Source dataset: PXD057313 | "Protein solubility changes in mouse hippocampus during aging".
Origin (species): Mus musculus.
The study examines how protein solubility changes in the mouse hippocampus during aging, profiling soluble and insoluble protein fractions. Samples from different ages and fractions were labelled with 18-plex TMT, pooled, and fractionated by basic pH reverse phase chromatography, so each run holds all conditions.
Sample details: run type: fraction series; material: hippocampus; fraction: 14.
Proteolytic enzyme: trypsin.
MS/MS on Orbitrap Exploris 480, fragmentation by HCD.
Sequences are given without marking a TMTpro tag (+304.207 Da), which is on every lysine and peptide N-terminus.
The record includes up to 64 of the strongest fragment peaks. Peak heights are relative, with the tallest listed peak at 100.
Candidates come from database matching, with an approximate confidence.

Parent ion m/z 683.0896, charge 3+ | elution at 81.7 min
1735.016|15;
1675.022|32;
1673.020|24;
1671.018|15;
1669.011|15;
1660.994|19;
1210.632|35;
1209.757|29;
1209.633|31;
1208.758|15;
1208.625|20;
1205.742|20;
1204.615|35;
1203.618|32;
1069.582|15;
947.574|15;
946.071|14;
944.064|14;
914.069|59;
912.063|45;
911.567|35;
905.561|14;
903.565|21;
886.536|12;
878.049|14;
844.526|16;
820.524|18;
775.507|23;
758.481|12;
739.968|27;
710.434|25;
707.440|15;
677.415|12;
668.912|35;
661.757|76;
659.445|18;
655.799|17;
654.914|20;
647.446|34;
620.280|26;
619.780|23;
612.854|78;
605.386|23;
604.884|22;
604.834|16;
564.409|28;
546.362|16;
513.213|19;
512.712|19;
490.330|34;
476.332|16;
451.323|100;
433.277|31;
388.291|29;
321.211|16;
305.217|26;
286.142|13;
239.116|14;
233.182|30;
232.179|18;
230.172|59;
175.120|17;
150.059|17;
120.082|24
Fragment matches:
451.323: y1 +K
564.409: y2 +I
490.330: b3²⁺ +EKL
1208.758: b5 +TQ
604.884: b5²⁺
668.912: b6²⁺ +Q
647.446: y3-CH4SO
775.507: y4-CH4SO
903.565: y5-CH4SO
661.757: parent-CH4SO³⁺
677.415: parent-NH3³⁺
305.217: cleaved tag
605.386: b5²⁺ isotope
Match: EKLTQQM[Oxidation]IK (0.90)
Mods: oxidation on M7
Monoisotopic mass: 2046.2329 Da
Bonds covered: 5 of 8
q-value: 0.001
Species: Mus musculus
Precursor neutral mass: 2046.247 Da